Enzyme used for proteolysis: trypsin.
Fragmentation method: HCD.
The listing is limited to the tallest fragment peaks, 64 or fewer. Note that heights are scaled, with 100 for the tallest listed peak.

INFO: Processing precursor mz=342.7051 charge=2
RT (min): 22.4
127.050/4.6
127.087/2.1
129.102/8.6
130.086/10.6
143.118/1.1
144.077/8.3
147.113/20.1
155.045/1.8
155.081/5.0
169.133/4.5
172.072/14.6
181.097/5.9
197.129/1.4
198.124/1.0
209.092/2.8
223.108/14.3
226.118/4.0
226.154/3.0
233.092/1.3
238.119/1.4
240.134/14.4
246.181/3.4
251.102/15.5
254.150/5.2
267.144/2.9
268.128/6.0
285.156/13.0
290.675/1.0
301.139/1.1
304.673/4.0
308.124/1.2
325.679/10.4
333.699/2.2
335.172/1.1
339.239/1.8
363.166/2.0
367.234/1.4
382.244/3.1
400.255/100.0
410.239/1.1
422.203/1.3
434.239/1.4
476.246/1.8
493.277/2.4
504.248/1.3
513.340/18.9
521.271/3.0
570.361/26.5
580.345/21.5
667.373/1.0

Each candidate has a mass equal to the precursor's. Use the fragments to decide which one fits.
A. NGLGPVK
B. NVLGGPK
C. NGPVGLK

Option: A; peptide: NGLGPVK. Counting the matched b and y ions gives 7 for A, 2 for B and 4 for C.

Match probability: 0.95
Fragment ions: y(1) = 147.11, y(2) = 246.18, y(4) = 400.26, y(5) = 513.34, y(6) = 570.36, b(2) = 172.07, b(3) = 285.16, y(1)-H2O = 129.10, y(1)-NH3 = 130.09, y(4)-H2O = 382.24, b(2)-NH3 = 155.05, b(3)-H2O = 267.14, b(3)-NH3 = 268.13, b(5)-NH3 = 422.20, b(6)-NH3 = 521.27, a(2) = 144.08, precursor-H2O++ = 333.70, int GP-CO = 127.09, int GP = 155.08, int PV-CO = 169.13, int PV = 197.13, int GPV = 254.15, int LGPV = 367.23